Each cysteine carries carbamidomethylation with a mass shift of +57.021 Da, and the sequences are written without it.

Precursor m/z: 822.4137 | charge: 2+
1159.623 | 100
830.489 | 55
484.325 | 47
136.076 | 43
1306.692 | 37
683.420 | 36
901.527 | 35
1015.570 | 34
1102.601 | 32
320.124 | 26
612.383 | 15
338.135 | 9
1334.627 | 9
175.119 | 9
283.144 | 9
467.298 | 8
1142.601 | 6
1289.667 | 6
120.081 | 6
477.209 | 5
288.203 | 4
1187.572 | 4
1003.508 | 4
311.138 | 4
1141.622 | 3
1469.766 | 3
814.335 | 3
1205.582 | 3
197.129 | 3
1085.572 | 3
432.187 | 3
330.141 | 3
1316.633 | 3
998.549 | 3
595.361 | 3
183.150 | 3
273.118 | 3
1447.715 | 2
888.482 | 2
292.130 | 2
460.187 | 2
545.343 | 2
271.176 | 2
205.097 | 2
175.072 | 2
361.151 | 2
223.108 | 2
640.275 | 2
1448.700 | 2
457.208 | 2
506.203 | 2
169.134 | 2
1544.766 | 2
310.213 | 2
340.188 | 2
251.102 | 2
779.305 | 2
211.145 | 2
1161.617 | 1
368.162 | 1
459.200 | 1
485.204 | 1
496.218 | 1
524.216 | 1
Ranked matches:
  SSYFGSNAFAQPVLR (confident, 99%)
Molecular formula: C75H110N20O22
Precursor mass error: +1.5 ppm
Bonds covered: 12 of 14
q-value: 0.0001
Source protein: E3 SUMO-protein ligase RanBP2-like (LOC113492734, A0A7E5VD10)
Precursor neutral mass: 1642.813 Da
Ion assignments: 120.081 is immonium F; 136.076 is immonium Y; 169.134 is internal PV-CO; 175.072 is b2; 175.119 is y1; 197.129 is internal PV; 205.097 is internal FG; 223.108 is internal SY-CO; 251.102 is internal SY; 271.176 is y2-NH3; 273.118 is internal SNA; 283.144 is internal YF-CO; 288.203 is y2; 292.130 is internal FGS; 310.213 is internal PVL; 311.138 is internal YF; 320.124 is b3-H2O; 330.141 is internal GSNA; 338.135 is b3; 368.162 is internal YFG; 457.208 is a4; 467.298 is y4-NH3; 484.325 is y4; 485.204 is b4; 524.216 is b5-H2O; 595.361 is y5-NH3; 612.383 is y5; 683.420 is y6; 814.335 is b8; 830.489 is y7; 901.527 is y8; 998.549 is y9-NH3; 1015.570 is y9; 1085.572 is y10-NH3; 1102.601 is y10; 1141.622 is y11-H2O; 1142.601 is y11-NH3; 1159.623 is y11; 1289.667 is y12-NH3; 1306.692 is y12; 1469.766 is y13

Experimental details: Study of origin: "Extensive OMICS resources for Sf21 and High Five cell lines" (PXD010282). Species listed for the study: Spodoptera frugiperda and Trichoplusia ni. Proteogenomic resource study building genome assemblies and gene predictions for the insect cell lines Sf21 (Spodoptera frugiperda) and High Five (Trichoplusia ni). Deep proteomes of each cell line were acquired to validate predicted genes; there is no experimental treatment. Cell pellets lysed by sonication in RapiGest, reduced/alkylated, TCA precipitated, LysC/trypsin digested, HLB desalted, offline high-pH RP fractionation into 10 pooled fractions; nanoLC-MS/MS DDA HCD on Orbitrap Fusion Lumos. The sample: strain: High Five; material: cells; extract: tryptic peptides, high pH reversed-phase prefractionated; method: MaxQuant Andromeda peak list, HCD FTMS. Protein cleavage by trypsin. Fragments with a clear isotope pattern were recalculated as singly charged ions.